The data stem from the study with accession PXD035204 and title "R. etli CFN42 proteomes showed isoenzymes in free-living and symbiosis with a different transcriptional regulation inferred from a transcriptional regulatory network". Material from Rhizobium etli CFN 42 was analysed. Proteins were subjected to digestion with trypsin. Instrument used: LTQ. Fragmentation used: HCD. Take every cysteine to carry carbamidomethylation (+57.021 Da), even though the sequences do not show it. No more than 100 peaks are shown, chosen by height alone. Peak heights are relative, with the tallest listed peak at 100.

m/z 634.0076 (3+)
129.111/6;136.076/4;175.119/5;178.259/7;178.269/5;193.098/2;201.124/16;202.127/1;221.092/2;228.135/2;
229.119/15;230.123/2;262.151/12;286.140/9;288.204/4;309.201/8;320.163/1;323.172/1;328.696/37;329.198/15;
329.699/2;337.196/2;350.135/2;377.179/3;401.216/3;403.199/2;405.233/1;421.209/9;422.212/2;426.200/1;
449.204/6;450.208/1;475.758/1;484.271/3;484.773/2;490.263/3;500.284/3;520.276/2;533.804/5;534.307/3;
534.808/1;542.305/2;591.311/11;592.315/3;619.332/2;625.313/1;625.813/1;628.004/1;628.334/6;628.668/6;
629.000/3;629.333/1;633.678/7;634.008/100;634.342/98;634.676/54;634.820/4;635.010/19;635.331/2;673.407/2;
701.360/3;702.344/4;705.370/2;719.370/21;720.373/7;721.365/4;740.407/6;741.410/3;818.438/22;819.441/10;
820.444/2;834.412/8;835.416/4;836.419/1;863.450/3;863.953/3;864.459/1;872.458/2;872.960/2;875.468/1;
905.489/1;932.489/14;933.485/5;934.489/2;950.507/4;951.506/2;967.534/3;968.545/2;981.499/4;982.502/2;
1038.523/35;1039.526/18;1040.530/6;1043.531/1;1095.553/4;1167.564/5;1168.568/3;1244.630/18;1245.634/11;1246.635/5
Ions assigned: 175.12 -> y1, 401.22 -> y3, 328.70 -> y5^2, 967.53 -> y8, 484.27 -> y8^2, 533.80 -> y9^2, 872.46 -> y16^2, 542.31 -> b6, 705.37 -> b7, 834.41 -> b8, 1244.63 -> b12, 863.45 -> b16^2, 950.51 -> y8-NH3, 475.76 -> y8-NH3^2, 628.00 -> precursor-H2O^3, 628.33 -> precursor-NH3^3, 634.01 -> precursor^3, 136.08 -> immonium Y, 329.20 -> y5^2 13C, 329.70 -> y5^2 13C2, 484.77 -> y8^2 13C, 534.31 -> y9^2 13C, 534.81 -> y9^2 13C2, 628.67 -> precursor-NH3^3 13C, 629.00 -> precursor-NH3^3 13C2, 629.33 -> precursor-NH3^3 13C3, 634.34 -> precursor^3 13C, 634.68 -> precursor^3 13C2, 635.01 -> precursor^3 13C3, 835.42 -> b8 13C, 836.42 -> b8 13C2, 863.95 -> b16^2 13C, 864.46 -> b16^2 13C2, 872.96 -> y16^2 13C, 951.51 -> y8-NH3 13C, 968.55 -> y8 13C, 1245.63 -> b12 13C, 1246.64 -> b12 13C2
Best match: RVGGATYQ(deam)VPVDVRPER
Probability: 98%
Next best: none in contention
Calculated monoisotopic mass: 1898.9963 Da
Error: +2.5 ppm
Intensity explained: 56%
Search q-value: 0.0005
Taxon: Rhizobium etli
Precursor neutral mass: 1899.001 Da
Residues whose order the peaks leave open: V2-T6, P10-D12, V13-R14, P15-E16